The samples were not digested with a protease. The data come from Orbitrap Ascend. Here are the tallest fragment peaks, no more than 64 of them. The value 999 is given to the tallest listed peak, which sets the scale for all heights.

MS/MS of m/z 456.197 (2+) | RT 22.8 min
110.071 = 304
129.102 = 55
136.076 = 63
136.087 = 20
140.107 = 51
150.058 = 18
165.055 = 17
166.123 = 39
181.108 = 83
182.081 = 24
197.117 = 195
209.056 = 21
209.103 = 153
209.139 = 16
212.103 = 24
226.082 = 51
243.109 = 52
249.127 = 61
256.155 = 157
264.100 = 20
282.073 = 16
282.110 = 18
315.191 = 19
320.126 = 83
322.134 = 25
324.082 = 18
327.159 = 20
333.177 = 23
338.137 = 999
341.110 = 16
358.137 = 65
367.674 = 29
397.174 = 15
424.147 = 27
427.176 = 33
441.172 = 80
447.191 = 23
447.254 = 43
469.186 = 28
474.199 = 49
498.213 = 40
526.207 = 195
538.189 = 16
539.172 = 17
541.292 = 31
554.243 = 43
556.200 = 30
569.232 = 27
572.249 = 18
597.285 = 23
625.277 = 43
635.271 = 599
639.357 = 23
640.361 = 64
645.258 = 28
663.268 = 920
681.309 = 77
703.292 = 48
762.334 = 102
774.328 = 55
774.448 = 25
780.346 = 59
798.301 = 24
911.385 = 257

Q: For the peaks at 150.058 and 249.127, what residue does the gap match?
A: Observed difference: 99.069. Matching residue: valine (V). Residue mass: 99.068.

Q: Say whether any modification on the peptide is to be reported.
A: No, nothing to report.

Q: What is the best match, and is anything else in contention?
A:
- HAMEGHVM, high

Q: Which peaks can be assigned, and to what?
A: H immonium (110.07), y1+ (150.06), a2+ (181.11), b2+ (209.10), y2+ (249.13), b3-H2O+ (322.13), p-H2O++ (447.19), b4+ (469.19), a5+ (498.21), b5+ (526.21), y5-H2O+ (554.24), y5+ (572.25), a6+ (635.27), b6-H2O+ (645.26), b6+ (663.27), y6+ (703.29), b7+ (762.33), y7+ (774.33), p+ (911.39)

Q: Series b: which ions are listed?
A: b2, b4, b5, b6 and b7.

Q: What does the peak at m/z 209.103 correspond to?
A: m/z 209.103 is labelled b2+, which refers to the first 2 residues (HA), charge 1+.

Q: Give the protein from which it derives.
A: Dedicator of cytokinesis protein 9 (DOCK9, Q9BZ29), residues 857 to 864.

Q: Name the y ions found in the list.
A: y1, y2, y5, y6 and y7.